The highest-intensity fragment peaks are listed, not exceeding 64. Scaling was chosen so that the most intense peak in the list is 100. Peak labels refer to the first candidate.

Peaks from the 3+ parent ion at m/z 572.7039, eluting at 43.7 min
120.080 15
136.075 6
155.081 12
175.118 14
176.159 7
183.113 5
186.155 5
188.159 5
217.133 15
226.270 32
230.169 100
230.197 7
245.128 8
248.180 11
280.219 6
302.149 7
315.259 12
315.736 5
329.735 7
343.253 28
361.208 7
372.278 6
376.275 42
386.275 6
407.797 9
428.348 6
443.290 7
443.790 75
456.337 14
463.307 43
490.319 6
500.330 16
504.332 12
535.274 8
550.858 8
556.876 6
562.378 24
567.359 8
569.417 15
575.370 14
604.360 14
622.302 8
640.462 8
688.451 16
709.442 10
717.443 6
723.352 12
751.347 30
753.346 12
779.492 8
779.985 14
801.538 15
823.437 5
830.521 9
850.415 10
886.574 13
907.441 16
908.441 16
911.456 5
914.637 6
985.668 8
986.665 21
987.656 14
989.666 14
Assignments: y1 at 376.275, y2 at 490.319, y3 at 604.360, y4 at 717.443, y5 at 830.521, b2^2+ at 329.735, b3^2+ at 386.275, b4 at 886.574, b4^2+ at 443.790, b5^2+ at 500.330, b6^2+ at 556.876, cleaved tag at 230.169
Peptide call: (tmt)-K(tmt)ALDLLNNK(tmt)
Match confidence: high, 99%
Calculated mass: 1715.0914 Da
Precursor mass error: -0.9 ppm
Intensity explained: 32%
Bond coverage: 7 of 8
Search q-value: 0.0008
From protein: HEAT repeat-containing protein 1 (HEATR1, Q9H583)
Position in protein: 1618-1626
Residues the ladder does not order: K1-A2

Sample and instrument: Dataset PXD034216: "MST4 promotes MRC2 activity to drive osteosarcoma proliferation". Taxonomy: Homo sapiens. Sample conditions: strain: SaOS-2; material: osteosarcoma cells; tmt mix: MST4 overexpression and empty vector control, three replicates each. Protease used: trypsin. Instrument: Orbitrap Fusion; fragmentation: HCD.